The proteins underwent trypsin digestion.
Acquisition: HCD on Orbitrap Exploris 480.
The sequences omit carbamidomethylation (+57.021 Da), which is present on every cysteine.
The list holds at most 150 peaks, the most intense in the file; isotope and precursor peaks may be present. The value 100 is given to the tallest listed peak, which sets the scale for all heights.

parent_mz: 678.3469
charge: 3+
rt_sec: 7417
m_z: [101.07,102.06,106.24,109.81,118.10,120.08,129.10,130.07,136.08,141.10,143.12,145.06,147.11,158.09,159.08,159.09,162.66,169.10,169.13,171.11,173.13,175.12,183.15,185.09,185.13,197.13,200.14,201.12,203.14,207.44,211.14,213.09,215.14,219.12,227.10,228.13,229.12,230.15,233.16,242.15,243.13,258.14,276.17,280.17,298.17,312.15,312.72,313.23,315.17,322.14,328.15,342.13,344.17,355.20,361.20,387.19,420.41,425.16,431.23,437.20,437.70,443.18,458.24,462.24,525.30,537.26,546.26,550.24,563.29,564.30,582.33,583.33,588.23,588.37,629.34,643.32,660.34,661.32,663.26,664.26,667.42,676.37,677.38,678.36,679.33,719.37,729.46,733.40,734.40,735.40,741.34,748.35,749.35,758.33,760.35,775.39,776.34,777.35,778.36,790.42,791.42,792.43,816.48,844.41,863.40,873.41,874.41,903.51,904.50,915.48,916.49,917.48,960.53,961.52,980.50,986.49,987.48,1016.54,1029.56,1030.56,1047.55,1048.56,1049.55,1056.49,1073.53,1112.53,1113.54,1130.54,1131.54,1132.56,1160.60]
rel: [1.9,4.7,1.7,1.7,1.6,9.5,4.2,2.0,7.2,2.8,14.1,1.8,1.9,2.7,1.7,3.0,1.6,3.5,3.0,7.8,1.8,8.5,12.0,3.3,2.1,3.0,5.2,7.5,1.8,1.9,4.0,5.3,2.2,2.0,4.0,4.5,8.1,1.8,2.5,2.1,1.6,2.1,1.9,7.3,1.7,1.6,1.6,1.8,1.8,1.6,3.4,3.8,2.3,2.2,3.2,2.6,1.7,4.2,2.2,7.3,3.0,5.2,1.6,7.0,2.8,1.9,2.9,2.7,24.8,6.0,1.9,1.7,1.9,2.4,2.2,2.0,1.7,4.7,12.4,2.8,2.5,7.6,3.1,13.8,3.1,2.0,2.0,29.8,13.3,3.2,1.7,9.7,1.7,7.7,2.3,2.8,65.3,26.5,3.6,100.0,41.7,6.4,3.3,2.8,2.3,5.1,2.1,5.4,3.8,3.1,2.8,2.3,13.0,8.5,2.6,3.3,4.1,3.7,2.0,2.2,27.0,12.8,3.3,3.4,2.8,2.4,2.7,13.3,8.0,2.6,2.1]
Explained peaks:
| m/z | ion |
|---|---|
| 175.12 | y1 |
| 361.20 | y2 |
| 462.24 | y3 |
| 563.29 | y4 |
| 676.37 | y5 |
| 733.40 | y6 |
| 790.42 | y7 |
| 903.51 | y8 |
| 960.53 | y9 |
| 1047.55 | y10 |
| 629.34 | y12^2+ |
| 213.09 | b2 |
| 342.13 | b3 |
| 443.18 | b4 |
| 663.26 | b6 |
| 776.34 | b7 |
| 873.41 | b8 |
| 986.49 | b9 |
| 1130.54 | b11 |
| 158.09 | y1-NH3 |
| 344.17 | y2-NH3 |
| 546.26 | y4-NH3 |
| 1029.56 | y10-H2O |
| 425.16 | b4-H2O |
| 588.23 | b5-H2O |
| 758.33 | b7-H2O |
| 1112.53 | b11-H2O |
| 185.09 | a2 |
| 748.35 | a7 |
| 143.12 | internal GL-CO |
| 145.06 | internal SG |
| 171.11 | internal GL |
| 173.13 | internal IS-CO |
| 183.15 | internal LP-CO |
| 197.13 | internal IT-H2O |
| 201.12 | internal IS |
| 211.14 | internal LP |
| 215.14 | internal IT |
| 227.10 | internal PE |
| 228.13 | internal GIG |
| 258.14 | internal ISG |
| 280.17 | internal PIS-H2O |
| 298.17 | internal PIS |
| 315.17 | internal SGIG |
| 322.14 | internal TYG |
| 328.15 | internal PET |
| 355.20 | internal PISG |
| 431.23 | internal YGLP |
| 525.30 | internal PISGIG |
| 661.32 | internal PETYGL |
| 102.06 | E immonium |
| 136.08 | Y immonium |
| 159.09 | W immonium |
| 564.30 | y4 M+1 |
| 664.26 | b6 M+1 |
| 677.38 | y5 M+1 |
| 734.40 | y6 M+1 |
| 735.40 | y6 M+2 |
| 749.35 | a7 M+1 |
| 777.35 | b7 M+1 |
| 778.36 | b7 M+2 |
| 791.42 | y7 M+1 |
| 792.43 | y7 M+2 |
| 874.41 | b8 M+1 |
| 1030.56 | y10-H2O M+1 |
| 1048.56 | y10 M+1 |
| 1131.54 | b11 M+1 |
Match: DPETYGLPISGIGGITTWR (confidence 0.99)
Molecular formula: C92H141N23O29; Explained intensity: 77%; Bonds covered: 16 of 18; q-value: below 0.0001; Order not shown by the fragments: D1-P2, Y5-G6